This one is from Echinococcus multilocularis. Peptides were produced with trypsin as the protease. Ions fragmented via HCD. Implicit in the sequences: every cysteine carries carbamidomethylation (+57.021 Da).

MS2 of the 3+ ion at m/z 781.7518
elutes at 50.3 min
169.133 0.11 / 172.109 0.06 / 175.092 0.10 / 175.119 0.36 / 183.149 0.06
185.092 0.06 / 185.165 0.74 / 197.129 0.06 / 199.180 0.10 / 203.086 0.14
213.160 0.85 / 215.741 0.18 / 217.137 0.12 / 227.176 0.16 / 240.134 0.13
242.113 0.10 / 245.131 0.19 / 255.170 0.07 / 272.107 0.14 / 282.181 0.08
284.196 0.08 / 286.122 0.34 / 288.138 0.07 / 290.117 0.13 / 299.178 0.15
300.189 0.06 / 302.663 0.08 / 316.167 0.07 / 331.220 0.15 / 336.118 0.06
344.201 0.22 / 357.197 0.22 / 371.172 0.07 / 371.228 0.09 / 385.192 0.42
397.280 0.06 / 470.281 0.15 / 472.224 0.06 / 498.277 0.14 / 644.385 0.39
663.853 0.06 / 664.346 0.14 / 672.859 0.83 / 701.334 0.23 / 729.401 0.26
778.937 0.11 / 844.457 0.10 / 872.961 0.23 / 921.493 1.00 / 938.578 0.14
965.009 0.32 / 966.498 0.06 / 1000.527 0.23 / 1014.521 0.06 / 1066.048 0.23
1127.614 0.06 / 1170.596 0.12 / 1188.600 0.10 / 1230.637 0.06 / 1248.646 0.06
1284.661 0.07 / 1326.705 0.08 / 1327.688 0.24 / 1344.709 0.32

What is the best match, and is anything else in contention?
VLMASPGMVLPPFLMDALERR (99%)

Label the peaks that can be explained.
mz,ion
175.092,internal-MA-CO
175.119,y1
185.092,internal-SP
185.165,a2
203.086,internal-MA
213.160,b2
217.137,internal-LM-CO
242.113,internal-SPG
245.131,internal-LM
272.107,internal-MAS-H2O
286.122,internal-PGM
288.138,internal-GMV
290.117,internal-MAS
316.167,internal-LMA
331.220,y2
344.201,b3
385.192,internal-PGMV
498.277,internal-PGMVL
644.385,y5
663.853,y11-H2O^2
664.346,y11-NH3^2
672.859,y11^2
701.334,internal-PPFLMD
729.401,y12^2
778.937,y13^2
844.457,y14^2
872.961,y15^2
921.493,y16^2
965.009,y17^2
1000.527,y18^2
1066.048,y19^2
1230.637,y10-NH3
1326.705,y11-H2O
1327.688,y11-NH3
1344.709,y11

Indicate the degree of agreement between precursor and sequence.
+1.0 ppm, based on a calculated m/z of 781.7510.

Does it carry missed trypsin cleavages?
The peptide has 1, after R20.

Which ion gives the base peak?
The ion observed at m/z 921.493 is y16^2. It represents the last 16 residues (PGMVLPPFLMDALERR), charge 2+.

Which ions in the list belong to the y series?
y1, y2, y5, y11, y12, y13, y14, y15, y16, y17, y18 and y19.